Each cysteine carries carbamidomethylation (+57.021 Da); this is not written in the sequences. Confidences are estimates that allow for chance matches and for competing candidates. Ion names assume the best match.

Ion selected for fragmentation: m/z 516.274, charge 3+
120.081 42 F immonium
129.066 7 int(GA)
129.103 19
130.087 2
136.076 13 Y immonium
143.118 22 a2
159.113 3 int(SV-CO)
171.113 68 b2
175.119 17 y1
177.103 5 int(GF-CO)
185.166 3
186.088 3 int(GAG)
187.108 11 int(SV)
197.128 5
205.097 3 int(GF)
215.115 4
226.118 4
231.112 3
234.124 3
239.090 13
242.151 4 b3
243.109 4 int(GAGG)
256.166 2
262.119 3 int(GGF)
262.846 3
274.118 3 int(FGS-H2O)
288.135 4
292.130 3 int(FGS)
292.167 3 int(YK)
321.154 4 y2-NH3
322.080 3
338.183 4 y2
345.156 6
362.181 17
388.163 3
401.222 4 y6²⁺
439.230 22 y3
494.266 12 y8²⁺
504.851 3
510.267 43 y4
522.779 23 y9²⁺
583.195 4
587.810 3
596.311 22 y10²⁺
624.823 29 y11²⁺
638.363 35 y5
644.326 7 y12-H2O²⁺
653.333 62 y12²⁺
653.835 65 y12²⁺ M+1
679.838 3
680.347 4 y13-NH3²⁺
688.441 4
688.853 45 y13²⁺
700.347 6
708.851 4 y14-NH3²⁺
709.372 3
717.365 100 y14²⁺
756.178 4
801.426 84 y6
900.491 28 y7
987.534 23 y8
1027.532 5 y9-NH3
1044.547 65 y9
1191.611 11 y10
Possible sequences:
- LGAGGFGSVYKATYR [99%]
Chemical formula: C71H107N19O20
Backbone bonds with an ion: 14 of 14
Protein match: Proto-oncogene serine/threonine-protein kinase mos (MOS, P00540)
Residues: 66-80
Neutral mass: 1545.800 Da
Order taken from the database: none

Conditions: Sample source (organism): Homo sapiens. Protease used: trypsin. The method of fragmentation was HCD.